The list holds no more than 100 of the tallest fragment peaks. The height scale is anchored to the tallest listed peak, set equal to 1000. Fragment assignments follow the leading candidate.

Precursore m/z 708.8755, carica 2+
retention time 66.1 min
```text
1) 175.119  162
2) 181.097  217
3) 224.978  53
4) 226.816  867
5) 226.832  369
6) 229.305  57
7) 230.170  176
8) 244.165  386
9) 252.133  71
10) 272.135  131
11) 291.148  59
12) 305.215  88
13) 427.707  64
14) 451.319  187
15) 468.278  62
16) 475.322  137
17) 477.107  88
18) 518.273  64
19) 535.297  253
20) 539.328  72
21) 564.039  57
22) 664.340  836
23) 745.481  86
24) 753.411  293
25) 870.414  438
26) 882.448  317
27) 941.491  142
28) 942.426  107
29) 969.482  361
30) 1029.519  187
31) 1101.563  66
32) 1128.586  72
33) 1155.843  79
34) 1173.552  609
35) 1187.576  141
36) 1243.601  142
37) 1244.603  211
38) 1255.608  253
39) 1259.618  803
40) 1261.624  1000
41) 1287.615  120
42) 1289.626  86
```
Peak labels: 175.119 (y1+ +R) | 535.297 (y4+ +FVN) | 664.340 (y5+ +Q[Deamidated]) | 942.426 (y7+ +YD) | 475.322 (b2+ +[TMTpro]-GI) | 753.411 (b4+ +YD) | 882.448 (b5+ +Q[Deamidated]) | 1029.519 (b6+ +F) | 1128.586 (b7+ +V) | 272.135 (y2-NH3+) | 518.273 (y4-NH3+) | 305.215 (intact tag)
Proposed peptide: [TMTpro]-GIYDQ[Deamidated]FVNR
Posterior probability: 0.99
Formula: C58[13C]7H98N14[15N]2O19
Calculated mass: 1415.7370 Da
Precursor mass error: -0.4 ppm
Matched intensity: 27%
Backbone bonds with an ion: 6 of 8
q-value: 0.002
Residues whose order the peaks leave open: G1-I2, Y3-D4

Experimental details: Proteins were cut into peptides with trypsin. Run on Orbitrap Fusion Lumos.